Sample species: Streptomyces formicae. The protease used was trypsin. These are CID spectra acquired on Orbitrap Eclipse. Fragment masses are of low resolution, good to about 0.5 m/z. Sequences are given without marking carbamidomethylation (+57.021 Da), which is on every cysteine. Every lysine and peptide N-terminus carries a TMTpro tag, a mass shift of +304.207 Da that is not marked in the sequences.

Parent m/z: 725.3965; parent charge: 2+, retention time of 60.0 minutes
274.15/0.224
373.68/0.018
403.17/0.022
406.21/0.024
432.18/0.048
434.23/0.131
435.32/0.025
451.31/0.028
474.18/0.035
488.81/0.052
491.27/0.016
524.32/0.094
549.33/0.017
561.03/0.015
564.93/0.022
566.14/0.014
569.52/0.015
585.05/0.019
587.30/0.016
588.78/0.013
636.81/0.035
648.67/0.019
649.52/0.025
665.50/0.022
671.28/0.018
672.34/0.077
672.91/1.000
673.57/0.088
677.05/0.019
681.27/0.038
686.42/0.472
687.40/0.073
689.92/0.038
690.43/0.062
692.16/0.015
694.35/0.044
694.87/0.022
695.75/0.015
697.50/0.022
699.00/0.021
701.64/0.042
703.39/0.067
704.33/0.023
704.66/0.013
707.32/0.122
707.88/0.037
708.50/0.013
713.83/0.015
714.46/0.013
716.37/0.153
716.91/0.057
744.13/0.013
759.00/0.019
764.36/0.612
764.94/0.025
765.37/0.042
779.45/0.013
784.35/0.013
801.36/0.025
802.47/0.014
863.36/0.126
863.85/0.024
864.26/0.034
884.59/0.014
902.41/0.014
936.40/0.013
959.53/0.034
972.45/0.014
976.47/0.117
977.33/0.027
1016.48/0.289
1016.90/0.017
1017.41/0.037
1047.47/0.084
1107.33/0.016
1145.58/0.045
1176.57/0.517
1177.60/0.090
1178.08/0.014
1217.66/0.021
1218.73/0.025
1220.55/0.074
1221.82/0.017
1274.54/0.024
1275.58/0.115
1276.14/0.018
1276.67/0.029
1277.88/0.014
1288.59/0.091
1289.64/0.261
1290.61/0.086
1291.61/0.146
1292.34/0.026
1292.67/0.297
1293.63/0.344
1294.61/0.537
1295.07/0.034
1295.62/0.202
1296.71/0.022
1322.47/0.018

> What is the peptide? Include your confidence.
1. EGGTDVLAEVR, confident, 99%

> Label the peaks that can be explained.
764.36,b5
1176.57,b9
686.42,y6
1016.48,y10
274.15,y2
716.37,p-H2O 2+
434.23,b1
863.36,b6
976.47,b7
1275.58,b10
1177.60,b9 13C
1047.47,b8
687.40,y6 13C
474.18,y4
959.53,y9
977.33,b7 13C
801.36,y7
435.32,b1 13C
406.21,a1
403.17,y3
802.47,y7 13C

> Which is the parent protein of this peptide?
5-deoxy-glucuronate isomerase (KY5_2884c, A0A291Q8E3), residues 207 to 217.

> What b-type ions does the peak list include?
b1, b5, b6, b7, b8, b9 and b10.